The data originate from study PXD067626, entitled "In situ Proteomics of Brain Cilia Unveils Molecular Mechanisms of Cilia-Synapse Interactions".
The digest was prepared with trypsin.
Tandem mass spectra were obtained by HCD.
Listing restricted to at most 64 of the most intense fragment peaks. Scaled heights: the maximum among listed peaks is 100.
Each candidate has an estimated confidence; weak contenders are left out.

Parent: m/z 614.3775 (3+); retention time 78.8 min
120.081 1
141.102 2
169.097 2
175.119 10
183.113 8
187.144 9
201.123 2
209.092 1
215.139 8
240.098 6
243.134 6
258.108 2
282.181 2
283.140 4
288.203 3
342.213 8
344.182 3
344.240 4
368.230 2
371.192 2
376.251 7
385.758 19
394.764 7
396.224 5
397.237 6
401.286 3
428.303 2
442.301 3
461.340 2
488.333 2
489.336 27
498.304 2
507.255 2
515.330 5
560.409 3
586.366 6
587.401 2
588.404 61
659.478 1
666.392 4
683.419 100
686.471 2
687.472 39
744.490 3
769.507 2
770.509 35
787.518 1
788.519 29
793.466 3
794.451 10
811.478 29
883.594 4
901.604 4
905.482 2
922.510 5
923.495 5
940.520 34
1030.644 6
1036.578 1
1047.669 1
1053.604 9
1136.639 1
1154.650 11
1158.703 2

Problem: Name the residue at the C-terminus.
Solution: R = arginine.

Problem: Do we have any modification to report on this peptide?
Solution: Yes, namely a TMTpro tag on the N-terminus.

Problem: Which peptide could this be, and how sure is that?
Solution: (tmtpro)-ALVVTLEQPANLLR
Est. probability: 99%

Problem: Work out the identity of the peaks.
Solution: PA-CO internal (141.102) | PA internal (169.097) | y1 (175.119) | VT-H2O internal (183.113) | TL-CO internal (187.144) | VT internal (201.123) | TL internal (215.139) | EQ-H2O internal (240.098) | LE internal (243.134) | EQ internal (258.108) | PAN internal (283.140) | y2 (288.203) | y6^2 (342.213) | TLE internal (344.182) | LEQ internal (371.192) | b1 (376.251) | PANL internal (396.224) | y3 (401.286) | a2 (461.340) | b2 (489.336) | y4-NH3 (498.304) | y4 (515.330) | a3 (560.409) | y5 (586.366) | b3 (588.404) | a4 (659.478) | y6-NH3 (666.392) | y6 (683.419) | b4 (687.472) | b5-H2O (770.509) | b5 (788.519) | y7-NH3 (794.451) | y7 (811.478) | b6-H2O (883.594) | b6 (901.604) | y8-H2O (922.510) | y8-NH3 (923.495) | y8 (940.520) | b7 (1030.644) | y9-NH3 (1036.578) | y9 (1053.604) | y10-H2O (1136.639) | y10 (1154.650) | b8 (1158.703)

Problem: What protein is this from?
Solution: Eukaryotic translation initiation factor 4 gamma 1 (Eif4g1, Q6NZJ6), residues 1530 to 1543.

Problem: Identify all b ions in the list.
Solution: b1, b2, b3, b4, b5, b6, b7 and b8.

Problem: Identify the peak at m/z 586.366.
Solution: Ion y5 is the peak at m/z 586.366: the last 5 residues (ANLLR), charge 1+.